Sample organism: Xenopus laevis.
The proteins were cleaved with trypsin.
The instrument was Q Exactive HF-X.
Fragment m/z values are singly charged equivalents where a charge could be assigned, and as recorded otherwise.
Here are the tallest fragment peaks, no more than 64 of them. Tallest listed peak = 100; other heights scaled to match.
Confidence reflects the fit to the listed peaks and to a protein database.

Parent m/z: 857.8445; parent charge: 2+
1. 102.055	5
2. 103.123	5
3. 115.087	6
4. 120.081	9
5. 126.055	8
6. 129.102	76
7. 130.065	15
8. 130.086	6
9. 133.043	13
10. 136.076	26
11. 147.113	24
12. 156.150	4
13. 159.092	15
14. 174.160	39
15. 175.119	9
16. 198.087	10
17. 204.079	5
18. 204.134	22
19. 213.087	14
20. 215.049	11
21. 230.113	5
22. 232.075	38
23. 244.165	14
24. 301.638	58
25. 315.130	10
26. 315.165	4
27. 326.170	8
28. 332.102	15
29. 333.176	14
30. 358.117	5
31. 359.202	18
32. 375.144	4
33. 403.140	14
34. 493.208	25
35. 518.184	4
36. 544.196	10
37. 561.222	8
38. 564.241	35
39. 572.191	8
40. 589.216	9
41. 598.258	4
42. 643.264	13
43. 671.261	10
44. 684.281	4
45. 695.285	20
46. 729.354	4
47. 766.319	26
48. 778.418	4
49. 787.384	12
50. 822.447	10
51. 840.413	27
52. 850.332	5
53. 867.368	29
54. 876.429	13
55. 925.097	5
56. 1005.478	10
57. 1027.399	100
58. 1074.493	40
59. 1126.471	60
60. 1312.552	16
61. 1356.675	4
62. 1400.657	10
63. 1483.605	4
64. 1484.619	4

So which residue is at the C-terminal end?
Lysine, i.e. K.

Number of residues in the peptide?
It has 15 residues.

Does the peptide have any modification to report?
Yes. Modification list: carbamidomethylation on C2, carbamidomethylation on C7 and carbamidomethylation on C12.

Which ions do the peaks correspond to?
y1 147.113
y2 204.134
y3 333.176
y4 493.208
y5 564.241
y6 695.285
y7 766.319
y8 867.368
y9 1027.399
y10 1126.471
y11 1312.552
y13 1483.605
b2 232.075
b4 403.140
b5 589.216
y1-H2O 129.102
y1-NH3 130.086
y3-H2O 315.165
b5-NH3 572.191
b6-NH3 671.261
a2 204.079
a4 375.144
a5 561.222
internal-C(+57.02)GN 332.102
internal-C(+57.02)GNW 518.184
E immonium 102.055
C(cam) immonium 133.043
W immonium 159.092
y13 isotope 1484.619

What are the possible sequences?
AC(+57.02)GNWVC(+57.02)TAMAC(+57.02)EGK
Certainty: firm, 99%

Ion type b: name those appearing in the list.
b2, b4 and b5.

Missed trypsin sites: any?
No missed sites.